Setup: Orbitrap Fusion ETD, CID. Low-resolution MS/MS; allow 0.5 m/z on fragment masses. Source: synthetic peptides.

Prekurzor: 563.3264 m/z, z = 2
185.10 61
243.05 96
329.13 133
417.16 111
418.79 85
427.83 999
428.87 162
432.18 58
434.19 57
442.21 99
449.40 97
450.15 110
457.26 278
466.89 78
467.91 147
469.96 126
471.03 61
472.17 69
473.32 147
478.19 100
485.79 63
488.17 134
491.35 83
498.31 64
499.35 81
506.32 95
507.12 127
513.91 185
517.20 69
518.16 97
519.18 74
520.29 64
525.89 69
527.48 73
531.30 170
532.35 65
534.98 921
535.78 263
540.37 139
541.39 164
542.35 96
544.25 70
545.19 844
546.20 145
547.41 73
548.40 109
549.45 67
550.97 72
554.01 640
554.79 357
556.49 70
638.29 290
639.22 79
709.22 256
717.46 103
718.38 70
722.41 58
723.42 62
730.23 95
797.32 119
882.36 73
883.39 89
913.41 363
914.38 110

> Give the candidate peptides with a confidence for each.
VLGM(ox)APVLGPR (99%)

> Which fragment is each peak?
329.13 is y3+ +GPR, 442.21 is y4+ +L, 541.39 is y5+ +V, 638.29 is y6+ +P, 709.22 is y7+ +A, 913.41 is y9+ +GM(ox), 457.26 is y9++, 513.91 is y10++ +L, 417.16 is b4+, 488.17 is b5+ +A, 797.32 is b8+ +PVL, 185.10 is a2+, 554.01 is p-H2O++, 639.22 is y6+ iso1, 914.38 is y9+ iso1

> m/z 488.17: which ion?
The peak at m/z 488.17 belongs to b5+, i.e. the first 5 residues (VLGMA), charge 1+.

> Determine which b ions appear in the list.
b4, b5 and b8.

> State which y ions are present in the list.
y3, y4, y5, y6, y7, y9 and y10.